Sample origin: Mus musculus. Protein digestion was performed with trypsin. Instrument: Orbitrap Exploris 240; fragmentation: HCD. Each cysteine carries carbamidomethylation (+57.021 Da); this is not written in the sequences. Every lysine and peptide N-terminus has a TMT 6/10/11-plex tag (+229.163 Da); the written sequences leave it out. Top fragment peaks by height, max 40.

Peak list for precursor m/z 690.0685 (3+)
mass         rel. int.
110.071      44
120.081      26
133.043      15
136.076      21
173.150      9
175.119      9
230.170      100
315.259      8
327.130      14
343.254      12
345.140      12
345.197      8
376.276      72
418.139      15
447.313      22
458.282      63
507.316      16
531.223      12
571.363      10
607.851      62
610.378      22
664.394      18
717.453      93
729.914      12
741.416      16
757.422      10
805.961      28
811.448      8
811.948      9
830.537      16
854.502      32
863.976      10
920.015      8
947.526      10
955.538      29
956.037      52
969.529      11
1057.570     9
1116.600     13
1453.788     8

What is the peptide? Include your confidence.
LDHKFDLMYAK
Probability correct: 99%
Other candidates: n/a

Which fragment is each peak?
immonium H: 110.071
immonium F: 120.081
immonium Y: 136.076
intact tag: 230.170
a1: 315.259
b1: 343.254
y1: 376.276
y2: 447.313
b2: 458.282
b6++: 607.851
y3: 610.378
b7++: 664.394
b8++: 729.914
y4: 741.416
internal DHKF: 757.422
y9++: 805.961
b9++: 811.448
b9++ 13C: 811.948
y5: 854.502
y6: 969.529
y7: 1116.600

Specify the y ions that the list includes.
y1, y2, y3, y4, y5, y6, y7 and y9.